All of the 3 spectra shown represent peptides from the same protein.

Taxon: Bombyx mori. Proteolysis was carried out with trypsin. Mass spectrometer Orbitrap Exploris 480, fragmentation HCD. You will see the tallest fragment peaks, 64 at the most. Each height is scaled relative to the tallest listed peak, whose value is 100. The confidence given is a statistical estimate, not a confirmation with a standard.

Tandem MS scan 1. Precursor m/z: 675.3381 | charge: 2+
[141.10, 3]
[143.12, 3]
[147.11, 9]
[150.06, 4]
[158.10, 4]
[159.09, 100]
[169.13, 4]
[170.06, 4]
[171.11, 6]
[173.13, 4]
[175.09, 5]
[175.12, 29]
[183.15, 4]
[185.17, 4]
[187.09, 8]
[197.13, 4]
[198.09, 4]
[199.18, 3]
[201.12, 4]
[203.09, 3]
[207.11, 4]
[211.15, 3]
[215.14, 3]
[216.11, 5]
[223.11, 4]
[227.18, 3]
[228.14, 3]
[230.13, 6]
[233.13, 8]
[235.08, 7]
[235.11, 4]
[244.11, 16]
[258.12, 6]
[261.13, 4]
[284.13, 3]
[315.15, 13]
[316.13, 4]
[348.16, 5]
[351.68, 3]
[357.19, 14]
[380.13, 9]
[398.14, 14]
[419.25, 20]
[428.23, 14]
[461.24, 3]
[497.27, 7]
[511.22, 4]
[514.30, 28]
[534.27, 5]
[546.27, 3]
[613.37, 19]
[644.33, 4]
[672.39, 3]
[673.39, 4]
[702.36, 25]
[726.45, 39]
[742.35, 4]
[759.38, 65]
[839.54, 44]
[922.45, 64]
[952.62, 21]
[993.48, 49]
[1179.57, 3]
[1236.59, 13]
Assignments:
- 175.12: y1
- 419.25: y3
- 534.27: y4
- 702.36: y6
- 351.68: y6(2+)
- 759.38: y7
- 922.45: y8
- 993.48: y9
- 1179.57: y10
- 1236.59: y11
- 171.11: b2
- 357.19: b3
- 428.23: b4
- 158.10: y1-NH3
- 742.35: y7-NH3
- 143.12: a2
- 207.11: internal AY-CO
- 216.11: internal GW-CO
- 230.13: internal WA-CO
- 235.11: internal AY
- 244.11: internal GW
- 258.12: internal WA
- 284.13: internal PAD
- 315.15: internal GWA
- 159.09: imm. W
Suggested sequence: IGWAYGPADLMR
Match confidence: 99%
Probably co-isolated: YSM(ox)ILLVPIER/2 at m/z 675.38, with b3 398.14, b4 511.22, y4 514.30, y5 613.37, y6 726.45, y7 839.54, y8 952.62

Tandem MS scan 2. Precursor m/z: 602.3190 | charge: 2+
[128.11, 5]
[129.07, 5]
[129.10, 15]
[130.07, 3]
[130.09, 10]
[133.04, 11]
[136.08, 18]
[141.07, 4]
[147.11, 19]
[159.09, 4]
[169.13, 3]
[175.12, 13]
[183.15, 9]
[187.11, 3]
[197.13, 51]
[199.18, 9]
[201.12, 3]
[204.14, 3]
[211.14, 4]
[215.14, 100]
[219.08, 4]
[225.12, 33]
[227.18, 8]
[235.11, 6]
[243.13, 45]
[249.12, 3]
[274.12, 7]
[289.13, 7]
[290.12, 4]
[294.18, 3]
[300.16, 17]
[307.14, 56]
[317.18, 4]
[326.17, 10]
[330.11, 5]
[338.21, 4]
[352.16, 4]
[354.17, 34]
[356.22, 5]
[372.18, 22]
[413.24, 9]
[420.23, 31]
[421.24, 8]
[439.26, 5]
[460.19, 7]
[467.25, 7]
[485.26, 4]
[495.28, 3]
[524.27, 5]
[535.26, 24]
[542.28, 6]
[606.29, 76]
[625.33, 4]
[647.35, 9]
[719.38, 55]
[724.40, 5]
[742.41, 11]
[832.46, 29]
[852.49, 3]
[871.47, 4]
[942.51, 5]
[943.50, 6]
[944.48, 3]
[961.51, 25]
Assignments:
- 147.11: y1
- 307.14: y2
- 420.23: y3
- 535.26: y4
- 606.29: y5
- 719.38: y6
- 832.46: y7
- 961.51: y8
- 243.13: b2
- 372.18: b3
- 485.26: b4
- 129.10: y1-H2O
- 130.09: y1-NH3
- 289.13: y2-H2O
- 290.12: y2-NH3
- 943.50: y8-H2O
- 944.48: y8-NH3
- 225.12: b2-H2O
- 354.17: b3-H2O
- 467.25: b4-H2O
- 215.14: a2
- 199.18: internal LI-CO
- 227.18: internal LI
- 274.12: internal LC(cam)
- 300.16: internal IAD
- 338.21: internal LEL-H2O
- 356.22: internal LEL
- 413.24: internal LIAD
- 460.19: internal ADLC(cam)
- 133.04: imm. C(cam)
Suggested sequence: ELELIADLC(cam)K
Match confidence: 99%

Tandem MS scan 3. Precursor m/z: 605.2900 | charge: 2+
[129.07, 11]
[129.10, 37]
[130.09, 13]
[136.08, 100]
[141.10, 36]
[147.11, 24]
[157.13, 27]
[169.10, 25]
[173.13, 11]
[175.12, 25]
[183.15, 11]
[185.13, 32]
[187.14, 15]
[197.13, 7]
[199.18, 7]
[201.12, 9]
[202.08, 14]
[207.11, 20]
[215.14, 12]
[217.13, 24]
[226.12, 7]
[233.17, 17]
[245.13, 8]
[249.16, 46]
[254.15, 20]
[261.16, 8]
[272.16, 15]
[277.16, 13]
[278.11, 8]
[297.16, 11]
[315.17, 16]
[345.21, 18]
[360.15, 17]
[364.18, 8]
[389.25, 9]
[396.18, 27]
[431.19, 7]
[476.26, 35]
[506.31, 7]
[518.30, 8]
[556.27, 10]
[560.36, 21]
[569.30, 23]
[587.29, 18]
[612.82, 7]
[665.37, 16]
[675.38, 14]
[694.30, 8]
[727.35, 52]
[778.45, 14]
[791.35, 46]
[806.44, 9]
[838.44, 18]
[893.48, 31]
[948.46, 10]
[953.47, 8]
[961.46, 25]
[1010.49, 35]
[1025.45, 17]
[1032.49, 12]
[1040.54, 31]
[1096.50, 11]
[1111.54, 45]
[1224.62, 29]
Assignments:
- 175.12: y1
- 694.30: y5
- 791.35: y6
- 396.18: y6(2+)
- 1025.45: y8
- 185.13: b2
- 272.16: b3
- 727.35: y6-CH4SO
- 364.18: y6-CH4SO(2+)
- 961.46: y8-CH4SO
- 1032.49: y9-CH4SO
- 254.15: b3-H2O
- 157.13: a2
Suggested sequence: IASFPGM(ox)WER
Match confidence: 99%
Probably co-isolated: LYNSILTGDYDSAVRK/3 at m/z 605.65, with y1 147.11, b2 277.16, y5 560.36, y6 675.38, y7 838.44, y8 953.47, y9 1010.49, y10 1111.54, y11 1224.62

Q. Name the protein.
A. Aminotransferase class I/classII large domain-containing protein (101742893, A0A8R2ANJ4).

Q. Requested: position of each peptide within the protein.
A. ELELIADLCK (231-240), IASFPGMWER (265-274), IGWAYGPADLMR (292-303).

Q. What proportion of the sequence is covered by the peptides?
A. Coverage by residue: 32 of 458 (7%).